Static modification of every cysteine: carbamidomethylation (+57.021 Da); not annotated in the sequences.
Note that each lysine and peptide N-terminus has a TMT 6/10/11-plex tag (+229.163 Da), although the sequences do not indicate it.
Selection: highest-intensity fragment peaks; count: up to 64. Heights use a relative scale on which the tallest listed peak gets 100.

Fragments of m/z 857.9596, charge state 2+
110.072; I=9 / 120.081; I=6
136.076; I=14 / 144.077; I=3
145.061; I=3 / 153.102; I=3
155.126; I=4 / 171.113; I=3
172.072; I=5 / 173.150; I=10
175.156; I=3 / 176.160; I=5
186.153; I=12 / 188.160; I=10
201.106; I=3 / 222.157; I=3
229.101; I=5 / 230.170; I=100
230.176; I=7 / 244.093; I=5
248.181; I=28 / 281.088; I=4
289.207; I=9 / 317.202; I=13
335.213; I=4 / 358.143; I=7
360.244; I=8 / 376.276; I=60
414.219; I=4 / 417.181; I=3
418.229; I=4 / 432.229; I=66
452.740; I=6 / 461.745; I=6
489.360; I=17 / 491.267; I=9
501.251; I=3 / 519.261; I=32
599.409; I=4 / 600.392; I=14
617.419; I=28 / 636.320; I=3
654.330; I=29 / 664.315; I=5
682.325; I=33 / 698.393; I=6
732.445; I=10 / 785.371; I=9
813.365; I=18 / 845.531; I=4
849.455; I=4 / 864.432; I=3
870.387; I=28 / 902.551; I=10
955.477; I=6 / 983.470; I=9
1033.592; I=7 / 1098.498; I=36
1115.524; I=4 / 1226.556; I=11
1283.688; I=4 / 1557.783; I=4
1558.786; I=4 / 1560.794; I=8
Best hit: SDSYMGLDQIK (99%)
Share of listed intensity explained: 76%; Bond coverage: 10 of 10; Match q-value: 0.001; Protein: Translocation protein SEC63 homolog (SEC63, Q9UGP8); Protein positions: 700-710; Precursor neutral mass: 1713.905 Da; Residues whose order the peaks leave open: none
Peak annotations:
whole tag 230.170
b2 432.229
y1 376.276
b8 1098.498
b4 682.325
b3 519.261
a4 654.330
b6 870.387
y3 617.419
b5 813.365
y2 489.360
y3-NH3 600.392
immonium Y 136.076
b1 317.202
b9 1226.556
y6 902.551
y4 732.445
b7 983.470
a3 491.267
a1 289.207
a5 785.371
y7 1033.592
a7 955.477
b4-H2O 664.315
int DQ 244.093
y3-H2O 599.409
y9 1283.688
y5 845.531
b2-H2O 414.219
b3-H2O 501.251
int MGLD 417.181
int GL 171.113

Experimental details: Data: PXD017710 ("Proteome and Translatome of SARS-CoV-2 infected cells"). The specimen is from Homo sapiens. Protein cleavage by trypsin. Fragment spectra were generated by HCD and measured on Q Exactive HF.